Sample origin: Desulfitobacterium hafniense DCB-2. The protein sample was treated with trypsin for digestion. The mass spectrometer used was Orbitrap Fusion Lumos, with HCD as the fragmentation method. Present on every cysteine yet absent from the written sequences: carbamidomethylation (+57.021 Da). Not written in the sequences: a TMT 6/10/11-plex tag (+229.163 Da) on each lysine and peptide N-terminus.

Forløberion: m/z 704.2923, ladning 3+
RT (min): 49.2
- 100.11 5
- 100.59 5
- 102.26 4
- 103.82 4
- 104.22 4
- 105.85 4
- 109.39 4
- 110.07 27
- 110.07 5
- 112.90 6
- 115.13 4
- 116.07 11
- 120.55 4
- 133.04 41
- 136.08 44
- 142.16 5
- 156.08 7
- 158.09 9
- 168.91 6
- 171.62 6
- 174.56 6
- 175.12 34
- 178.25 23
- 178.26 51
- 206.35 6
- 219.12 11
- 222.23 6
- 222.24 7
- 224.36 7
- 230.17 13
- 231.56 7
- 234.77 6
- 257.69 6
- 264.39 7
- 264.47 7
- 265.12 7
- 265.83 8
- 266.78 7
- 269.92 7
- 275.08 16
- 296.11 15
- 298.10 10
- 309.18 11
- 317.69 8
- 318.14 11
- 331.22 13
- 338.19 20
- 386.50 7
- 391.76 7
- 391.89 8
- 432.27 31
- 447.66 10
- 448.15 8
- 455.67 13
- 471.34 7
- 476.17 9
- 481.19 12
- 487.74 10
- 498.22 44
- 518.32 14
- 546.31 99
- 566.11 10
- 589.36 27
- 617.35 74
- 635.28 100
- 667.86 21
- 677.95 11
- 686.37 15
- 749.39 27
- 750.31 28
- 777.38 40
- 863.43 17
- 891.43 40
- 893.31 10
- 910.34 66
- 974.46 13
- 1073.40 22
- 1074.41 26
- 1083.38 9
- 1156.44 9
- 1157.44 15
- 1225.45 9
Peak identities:
y1 +R	175.12
y2 +Y	338.19
y3 +C	498.22
y4 +H	635.28
y4++	318.14
y5 +D	750.31
y6 +C	910.34
y6++	455.67
y7 +Y	1073.40
b1 +T	331.22
b2 +T	432.27
b3 +N	546.31
b4 +A	617.35
b5 +C	777.38
b6 +N	891.43
y1-NH3	158.09
y3-NH3	481.19
y6-NH3	893.31
y8-CH4SO	1156.44
b7-CH4SO	974.46
a3	518.32
a4	589.36
a5	749.39
a6	863.43
internal-CN	275.08
internal-HC	298.10
immonium H	110.07
immonium C(cam)	133.04
immonium Y	136.08
tag ion	230.17
y7 isotope	1074.41
Leading candidate: TTNACNM(+15.99)YCDHCYR
Reliability: 0.99
Theoretical neutral mass: 2109.8328 Da
Mass error: +10.5 ppm
Explained intensity: 68%
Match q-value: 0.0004
Source protein: Radical SAM domain protein (Dhaf_3350, B8G2L8)
Residues: 7-20
Organism: Desulfitobacterium hafniense
Order taken from the database: none